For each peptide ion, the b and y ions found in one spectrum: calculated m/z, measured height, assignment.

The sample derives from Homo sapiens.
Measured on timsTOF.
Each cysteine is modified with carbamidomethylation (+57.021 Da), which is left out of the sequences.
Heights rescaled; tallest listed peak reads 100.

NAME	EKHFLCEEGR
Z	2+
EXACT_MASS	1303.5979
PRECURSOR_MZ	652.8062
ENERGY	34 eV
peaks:
361.1830 27 <y3>
395.2037 68 <b3>
490.2256 84 <y4>
542.2722 25 <b4>
650.2562 100 <y5>
763.3403 84 <y6>
910.4088 91 <y7>
1047.4677 33 <y8>
//

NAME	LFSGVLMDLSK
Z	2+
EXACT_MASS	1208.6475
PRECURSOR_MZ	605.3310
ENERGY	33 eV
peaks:
261.1598 50 <b2>
405.2133 33 <b4>
462.2558 100 <y4>
504.2816 58 <b5>
593.2963 97 <y5>
617.3657 55 <b6>
706.3804 72 <y6>
805.4488 26 <y7>
862.4703 69 <y8>
949.5023 50 <y9>
1096.5707 25 <y10>
//

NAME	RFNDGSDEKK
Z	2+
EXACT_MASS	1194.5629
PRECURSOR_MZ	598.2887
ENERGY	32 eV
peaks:
275.2078 64 <y2>
404.2504 83 <y3>
519.2773 100 <y4>
533.2466 76 <b4>
590.2681 25 <b5>
663.3308 51 <y6>
677.3002 37 <b6>
792.3271 29 <b7>
921.3697 91 <b8>
//

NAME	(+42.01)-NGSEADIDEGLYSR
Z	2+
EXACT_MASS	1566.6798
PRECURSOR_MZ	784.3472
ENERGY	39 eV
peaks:
262.1510 31 <y2>
425.2143 18 <y3>
501.1940 35 <b5>
538.2984 46 <y4>
595.3198 52 <y5>
616.2209 14 <b6>
724.3624 68 <y6>
729.3050 25 <b7>
839.3893 100 <y7>
844.3319 35 <b8>
952.4734 32 <y8>
973.3745 27 <b9>
1067.5004 10 <y9>
1138.5375 22 <y10>
1267.5801 19 <y11>
1354.6121 9 <y12>
//

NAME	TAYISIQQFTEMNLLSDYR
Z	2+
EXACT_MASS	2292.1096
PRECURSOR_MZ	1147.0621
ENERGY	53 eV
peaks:
338.1823 100 <y2>
449.2395 57 <b4>
536.2715 62 <b5>
540.2413 86 <y4>
649.3555 75 <b6>
653.3253 50 <y5>
766.4094 59 <y6>
777.4141 92 <b7>
1011.4928 45 <y8>
1388.6515 28 <y11>
1644.7687 10 <y13>
//

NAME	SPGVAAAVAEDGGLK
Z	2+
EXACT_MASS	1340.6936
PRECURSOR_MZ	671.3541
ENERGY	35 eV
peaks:
242.1135 63 <b3>
260.1969 15 <y2>
317.2183 18 <y3>
341.1819 91 <b4>
374.2398 23 <y4>
412.2191 47 <b5>
483.2562 42 <b6>
554.2933 36 <b7>
653.3617 100 <b8>
689.3464 47 <y7>
788.4149 66 <y8>
859.4520 51 <y9>
930.4891 72 <y10>
1001.5262 71 <y11>
1100.5946 27 <y12>
//

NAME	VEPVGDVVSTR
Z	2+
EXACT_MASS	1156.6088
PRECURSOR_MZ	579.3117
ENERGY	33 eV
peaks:
229.1183 48 <b2>
276.1666 8 <y2>
363.1987 37 <y3>
462.2671 35 <y4>
561.3355 66 <y5>
676.3624 21 <y6>
696.3563 27 <b7>
733.3839 100 <y7>
832.4523 68 <y8>
929.5051 99 <y9>
//

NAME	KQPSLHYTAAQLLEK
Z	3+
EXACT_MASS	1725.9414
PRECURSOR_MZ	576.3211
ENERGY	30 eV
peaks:
554.3297 29 <b5>
643.8588 29 <y11(2+)>
669.8619 77 <b12(2+)>
691.3886 74 <b6>
701.4192 38 <y6>
735.9012 100 <y13(2+)>
873.5040 60 <y8>
1026.5367 14 <b9>
1036.5674 34 <y9>
//

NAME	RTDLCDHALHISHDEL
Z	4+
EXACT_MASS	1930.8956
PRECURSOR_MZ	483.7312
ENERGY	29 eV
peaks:
258.1561 26 <b2>
357.1768 44 <y6(2+)>
373.1830 100 <b3>
449.6954 97 <b7(2+)>
485.2140 72 <b8(2+)>
486.2671 60 <b4>
513.2303 24 <y4>
541.7560 66 <b9(2+)>
600.2624 29 <y5>
610.2855 84 <b10(2+)>
643.8098 25 <y11(2+)>
646.2977 34 <b5>
666.8275 19 <b11(2+)>
710.3435 7 <b12(2+)>
713.3464 9 <y6>
761.3246 35 <b6>
780.3672 23 <y13(2+)>
898.3836 22 <b7>
963.4894 18 <y8>
969.4207 17 <b8>
1034.5265 16 <y9>
1082.5048 21 <b9>
1219.5637 3 <b10>
//

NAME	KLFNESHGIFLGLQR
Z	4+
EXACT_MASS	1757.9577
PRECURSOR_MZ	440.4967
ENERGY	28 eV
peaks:
303.1775 20 <y2>
416.2616 44 <y3>
428.7192 40 <b7(2+)>
457.2299 41 <b8(2+)>
473.2831 100 <y4>
513.7720 36 <b9(2+)>
586.3671 27 <y5>
719.3723 18 <b6>
913.4526 56 <b8>
1026.5367 41 <b9>
//

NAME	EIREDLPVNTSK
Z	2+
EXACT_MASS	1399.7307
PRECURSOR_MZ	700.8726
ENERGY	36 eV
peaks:
234.1448 72 <y2>
335.1925 51 <y3>
449.2354 100 <y4>
643.3046 39 <b5>
645.3566 36 <y6>
756.3887 53 <b6>
758.4407 38 <y7>
853.4414 40 <b7>
873.4677 39 <y8>
952.5098 50 <b8>
1254.6324 24 <b11>
//

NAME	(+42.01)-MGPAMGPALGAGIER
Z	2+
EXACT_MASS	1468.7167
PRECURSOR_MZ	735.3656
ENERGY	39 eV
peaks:
399.1697 46 <b4>
474.2671 41 <y4>
530.2101 37 <b5>
587.2316 30 <b6>
602.3256 59 <y6>
715.4097 34 <y7>
786.4468 33 <y8>
883.4996 38 <y9>
940.5211 100 <y10>
1071.5615 30 <y11>
1239.6514 5 <y13>
1296.6729 37 <y14>
//

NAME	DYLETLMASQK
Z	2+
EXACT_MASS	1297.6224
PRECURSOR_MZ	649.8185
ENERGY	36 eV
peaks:
279.0975 93 <b2>
362.2034 100 <y3>
392.1816 93 <b3>
433.2405 88 <y4>
521.2242 33 <b4>
564.2810 88 <y5>
677.3651 92 <y6>
778.4128 86 <y7>
866.3964 52 <b7>
907.4553 72 <y8>
1020.5394 58 <y9>
//

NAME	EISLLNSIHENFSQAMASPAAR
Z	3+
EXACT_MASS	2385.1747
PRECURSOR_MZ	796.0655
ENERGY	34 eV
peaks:
414.2459 50 <y4>
443.2500 100 <b4>
451.7293 43 <y9(2+)>
501.2780 42 <y5>
556.3341 29 <b5>
572.3151 80 <y6>
670.3770 21 <b6>
703.3556 82 <y7>
757.4091 39 <b7>
758.8517 68 <y14(2+)>
774.3927 71 <y8>
842.4205 20 <b15(2+)>
858.9097 60 <y16(2+)>
902.4512 48 <y9>
915.9312 65 <y17(2+)>
943.4593 83 <b17(2+)>
972.4733 74 <y18(2+)>
1029.0153 92 <y19(2+)>
1072.5312 49 <y20(2+)>
1136.5946 52 <b10>
1484.7380 46 <b13>
//